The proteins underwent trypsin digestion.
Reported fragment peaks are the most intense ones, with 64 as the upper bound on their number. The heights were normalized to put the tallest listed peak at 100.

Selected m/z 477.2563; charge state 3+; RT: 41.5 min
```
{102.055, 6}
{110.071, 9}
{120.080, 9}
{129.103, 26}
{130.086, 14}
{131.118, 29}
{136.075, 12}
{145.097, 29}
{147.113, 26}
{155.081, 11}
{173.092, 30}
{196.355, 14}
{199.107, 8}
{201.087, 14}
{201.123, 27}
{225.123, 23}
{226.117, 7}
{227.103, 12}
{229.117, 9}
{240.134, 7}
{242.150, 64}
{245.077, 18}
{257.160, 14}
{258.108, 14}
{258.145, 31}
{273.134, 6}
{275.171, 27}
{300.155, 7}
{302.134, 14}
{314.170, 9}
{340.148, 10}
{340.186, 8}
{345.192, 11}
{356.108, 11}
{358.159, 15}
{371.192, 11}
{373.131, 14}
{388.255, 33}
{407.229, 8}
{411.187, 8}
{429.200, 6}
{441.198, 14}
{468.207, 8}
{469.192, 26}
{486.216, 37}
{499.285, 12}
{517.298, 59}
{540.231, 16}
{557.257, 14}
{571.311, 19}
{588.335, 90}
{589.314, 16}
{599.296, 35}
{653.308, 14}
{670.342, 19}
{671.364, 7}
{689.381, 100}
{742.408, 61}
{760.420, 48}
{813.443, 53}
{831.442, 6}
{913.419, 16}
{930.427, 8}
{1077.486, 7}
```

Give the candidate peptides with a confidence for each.
LQEDLAATAELQK
Confidence: confident
Alternative assignments: none

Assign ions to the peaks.
imm. E: 102.06
y1-H2O+: 129.10
y1-NH3+: 130.09
AT-CO internal: 145.10
y1+: 147.11
AT-H2O internal: 155.08
AT internal: 173.09
AE internal: 201.09
DL-CO internal: 201.12
b2-NH3+: 225.12
DL internal: 229.12
b2+: 242.15
ED internal: 245.08
y2-H2O+: 257.16
QE internal: 258.11
y2-NH3+: 258.15
y2+: 275.17
DLA internal: 300.16
TAE internal: 302.13
AEL internal: 314.17
EDL-H2O internal: 340.15
y6++: 345.19
EDL internal: 358.16
b3+: 371.19
y3+: 388.26
y8-H2O++: 407.23
EDLA internal: 429.20
b4-H2O+: 468.21
b4-NH3+: 469.19
b4+: 486.22
y4-H2O+: 499.29
y4+: 517.30
y5-NH3+: 571.31
y5+: 588.34
b6-NH3+: 653.31
b6+: 670.34
y6+: 689.38
y7-H2O+: 742.41
y7+: 760.42
y8-H2O+: 813.44

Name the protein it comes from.
Uncharacterized protein (SMACR_03465, A0A8S8ZXP4), residues 729 to 741.

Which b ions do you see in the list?
b2, b3, b4 and b6.

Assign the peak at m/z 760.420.
Assignment for m/z 760.420: y7+, i.e. the last 7 residues (ATAELQK), charge 1+.

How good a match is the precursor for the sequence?
Since the calculated m/z is 477.2560, the error works out to +0.7 ppm.